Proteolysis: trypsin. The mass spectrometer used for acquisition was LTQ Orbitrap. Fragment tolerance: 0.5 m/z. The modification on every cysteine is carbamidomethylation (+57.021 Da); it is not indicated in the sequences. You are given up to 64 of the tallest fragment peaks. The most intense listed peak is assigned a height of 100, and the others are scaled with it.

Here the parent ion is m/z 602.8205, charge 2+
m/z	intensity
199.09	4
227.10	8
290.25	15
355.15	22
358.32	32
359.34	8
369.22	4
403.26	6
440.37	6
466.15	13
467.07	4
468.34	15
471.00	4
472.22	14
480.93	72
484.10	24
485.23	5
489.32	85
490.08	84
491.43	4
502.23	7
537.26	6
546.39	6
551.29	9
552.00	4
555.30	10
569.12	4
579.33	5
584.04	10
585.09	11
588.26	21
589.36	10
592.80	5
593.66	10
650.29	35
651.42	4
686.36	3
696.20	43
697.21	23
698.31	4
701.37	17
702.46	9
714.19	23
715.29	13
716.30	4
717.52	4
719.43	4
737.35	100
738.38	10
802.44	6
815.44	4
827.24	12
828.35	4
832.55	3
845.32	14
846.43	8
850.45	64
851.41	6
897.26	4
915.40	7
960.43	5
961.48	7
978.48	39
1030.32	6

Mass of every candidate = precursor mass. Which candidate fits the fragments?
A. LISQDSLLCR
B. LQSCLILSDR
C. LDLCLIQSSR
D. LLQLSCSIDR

D, which is LLQLSCSIDR.

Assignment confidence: near certain
Peak labels:
290.25	y2+
403.26	y3+
650.29	y5+
737.35	y6+
369.22	y6++
850.45	y7+
978.48	y8+
546.39	y9++
227.10	b2+
355.15	b3+
468.34	b4+
555.30	b5+
802.44	b7+
915.40	b8+
472.22	y4-H2O+
960.43	y8-H2O+
961.48	y8-NH3+
480.93	y8-H2O++
199.09	a2+
440.37	a4+
593.66	prec-H2O++
651.42	y5+ iso1
738.38	y6+ iso1
851.41	y7+ iso1